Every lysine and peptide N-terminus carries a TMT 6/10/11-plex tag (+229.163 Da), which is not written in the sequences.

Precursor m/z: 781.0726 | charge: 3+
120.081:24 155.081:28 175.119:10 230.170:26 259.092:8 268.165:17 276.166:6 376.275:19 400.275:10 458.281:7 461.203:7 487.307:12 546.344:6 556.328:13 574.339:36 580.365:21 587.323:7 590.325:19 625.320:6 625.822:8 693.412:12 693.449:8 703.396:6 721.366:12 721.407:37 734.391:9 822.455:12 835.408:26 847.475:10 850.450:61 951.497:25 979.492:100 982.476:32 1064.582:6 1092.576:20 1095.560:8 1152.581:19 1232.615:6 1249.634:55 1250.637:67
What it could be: {"GLSSFEELPGLFNMSNITR": "99%"}
Formula: C101[13C]4H166N25[15N]O32S | Precursor mass error: -1.2 ppm | Cleavages seen: 15 of 18 | Source protein: Ras suppressor protein 1 (ics, Q9V428) | Residues: 36-54
Labelled peaks:
120.081 24 F immonium
155.081 28 int(PG)
175.119 10 y(1)
230.170 26 intact tag
259.092 8 int(EE)
268.165 17 int(LPG)
276.166 6 y(2)
376.275 19 n/a
400.275 10 b(2)
458.281 7 n/a
461.203 7 n/a
487.307 12 b(3)
546.344 6 a(4)
556.328 13 b(4)-H2O
574.339 36 b(4)
580.365 21 n/a
587.323 7 n/a
590.325 19 y(5)
625.320 6 y(11)++
625.822 8 y(11)++ M+1
693.412 12 a(5)
693.449 8 n/a
703.396 6 b(5)-H2O
721.366 12 y(6)
721.407 37 b(5)
734.391 9 n/a
822.455 12 a(6)
835.408 26 y(7)
847.475 10 n/a
850.450 61 b(6)
951.497 25 a(7)
979.492 100 b(7)
982.476 32 y(8)
1064.582 6 a(8)
1092.576 20 b(8)
1095.560 8 y(9)
1152.581 19 y(10)
1232.615 6 y(11)-NH3
1249.634 55 y(11)
1250.637 67 y(11) M+1

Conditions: The sample was sourced from Drosophila melanogaster. Recorded for this sample: run type: fraction series; strain: w1118; material: thorax (skeletal muscle), male; mixed conditions: age 1 week and 8 weeks; fraction: 6. Proteins were cut into peptides with trypsin. Data were collected with HCD fragmentation on Orbitrap Fusion.